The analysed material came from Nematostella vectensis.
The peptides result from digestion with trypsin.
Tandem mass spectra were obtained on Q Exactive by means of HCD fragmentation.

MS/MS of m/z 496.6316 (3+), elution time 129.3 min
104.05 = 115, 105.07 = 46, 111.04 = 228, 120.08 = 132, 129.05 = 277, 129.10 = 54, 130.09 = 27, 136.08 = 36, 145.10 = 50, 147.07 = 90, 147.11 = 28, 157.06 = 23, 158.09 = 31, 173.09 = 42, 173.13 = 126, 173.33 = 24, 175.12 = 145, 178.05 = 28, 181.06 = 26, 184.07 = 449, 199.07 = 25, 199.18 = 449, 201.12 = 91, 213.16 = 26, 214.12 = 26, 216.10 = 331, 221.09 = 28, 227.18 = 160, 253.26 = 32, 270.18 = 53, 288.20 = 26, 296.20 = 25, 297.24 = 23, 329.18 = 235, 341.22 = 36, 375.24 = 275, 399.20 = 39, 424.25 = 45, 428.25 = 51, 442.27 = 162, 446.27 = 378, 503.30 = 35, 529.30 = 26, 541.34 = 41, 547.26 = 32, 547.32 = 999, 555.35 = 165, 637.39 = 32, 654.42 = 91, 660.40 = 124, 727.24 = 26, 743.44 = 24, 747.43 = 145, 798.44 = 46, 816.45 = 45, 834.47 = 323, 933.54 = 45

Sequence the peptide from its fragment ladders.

The neutral mass of the precursor (m/z 496.6316, 3+) is 1486.873 Da.

y series, C-terminal residue first, counted from water plus a proton (19.018):
y1 175.12: +156.10 = R
y2 288.20: +113.08 = L/I
y3 375.24: +87.04 = S
y4 446.27: +71.03 = A
y5 547.32: +101.05 = T
y6 660.40: +113.08 = L/I
y7 747.43: +87.03 = S
y8 834.47: +87.04 = S
y9 933.54: +99.07 = V
Final y -> MH+: 554.34 = a gap, not read here

The b-ion series, read from the N-terminus, with a start of 1.007 (one proton):
b2 227.18: +226.17 = possibly L/I + L/I
b4 442.27: +215.09 = a gap consistent with N + T, or Q + S
b5 555.35: +113.08 = L/I
b6 654.42: +99.07 = V

The steps fix <226.17><215.09>LVSSLTASLR, where a mass stands for residues that they leave open. I and L are not distinguished.

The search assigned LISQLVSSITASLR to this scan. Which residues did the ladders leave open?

226.17: LI, 226.168 by calculation
215.09: SQ, 215.091 by calculation
Its calculated mass is 1486.872 Da, and the precursor gives 1486.873.

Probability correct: 99%
Labelled peaks: 145.10 (TA-CO internal); 158.09 (y1-NH3); 173.09 (TA internal); 173.13 (IS-CO internal); 175.12 (y1); 199.18 (a2); 201.12 (IS internal); 213.16 (LV internal); 216.10 (SQ internal); 227.18 (b2); 288.20 (y2); 296.20 (b3-H2O); 329.18 (ISQ internal); 341.22 (QLV internal); 375.24 (y3); 424.25 (b4-H2O); 428.25 (SQLV internal); 442.27 (b4); 446.27 (y4); 529.30 (y5-H2O); 547.32 (y5); 555.35 (b5); 637.39 (b6-NH3); 654.42 (b6); 660.40 (y6); 747.43 (y7); 816.45 (y8-H2O); 834.47 (y8); 933.54 (y9)